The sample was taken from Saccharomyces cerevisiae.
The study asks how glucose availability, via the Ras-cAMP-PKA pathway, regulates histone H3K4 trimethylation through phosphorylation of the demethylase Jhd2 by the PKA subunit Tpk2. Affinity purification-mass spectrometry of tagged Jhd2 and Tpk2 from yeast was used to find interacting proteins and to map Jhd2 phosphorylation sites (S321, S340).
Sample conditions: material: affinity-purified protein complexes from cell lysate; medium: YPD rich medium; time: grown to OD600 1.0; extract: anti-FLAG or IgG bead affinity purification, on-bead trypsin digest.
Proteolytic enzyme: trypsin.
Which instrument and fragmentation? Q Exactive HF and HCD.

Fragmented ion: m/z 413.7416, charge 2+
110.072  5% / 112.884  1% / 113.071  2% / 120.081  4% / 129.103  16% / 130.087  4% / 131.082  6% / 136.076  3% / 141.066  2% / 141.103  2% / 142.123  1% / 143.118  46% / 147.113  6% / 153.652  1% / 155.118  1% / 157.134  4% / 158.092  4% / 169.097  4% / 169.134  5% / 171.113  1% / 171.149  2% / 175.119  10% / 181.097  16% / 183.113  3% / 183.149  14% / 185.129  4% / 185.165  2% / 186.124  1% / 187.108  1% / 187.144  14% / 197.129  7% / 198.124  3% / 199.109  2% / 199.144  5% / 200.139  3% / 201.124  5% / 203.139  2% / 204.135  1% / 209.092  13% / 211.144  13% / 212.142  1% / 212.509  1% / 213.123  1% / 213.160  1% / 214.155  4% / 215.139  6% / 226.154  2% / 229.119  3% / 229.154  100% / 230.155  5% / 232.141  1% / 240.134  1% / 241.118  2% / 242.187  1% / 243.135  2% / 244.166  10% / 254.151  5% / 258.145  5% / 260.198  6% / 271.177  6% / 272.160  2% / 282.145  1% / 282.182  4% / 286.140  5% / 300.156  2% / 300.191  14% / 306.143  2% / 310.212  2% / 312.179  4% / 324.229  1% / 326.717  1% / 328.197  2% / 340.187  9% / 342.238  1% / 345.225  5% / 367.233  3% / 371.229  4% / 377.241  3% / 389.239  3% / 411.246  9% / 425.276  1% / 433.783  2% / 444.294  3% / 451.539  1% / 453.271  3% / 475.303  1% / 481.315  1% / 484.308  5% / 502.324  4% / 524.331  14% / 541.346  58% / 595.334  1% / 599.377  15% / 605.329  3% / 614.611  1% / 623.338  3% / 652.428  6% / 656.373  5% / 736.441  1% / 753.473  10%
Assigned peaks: 175.119 [y1 +R], 232.141 [y2 +G], 345.225 [y3 +I], 444.294 [y4 +V], 541.346 [y5 +P], 271.177 [y5++], 656.373 [y6 +D], 171.113 [b1 +[Carbamidomethyl]-L], 286.140 [b2 +D], 158.092 [y1-NH3], 328.197 [y3-NH3], 143.118 [a1], 258.145 [a2], 310.212 [int(PVI)], 367.233 [int(PVIG)]
Best match: [Carbamidomethyl]-LDPVIGR (confidence 0.85)
Intensity explained: 25%
Backbone bonds with an ion: 6 of 6
Stretches of unproven order: none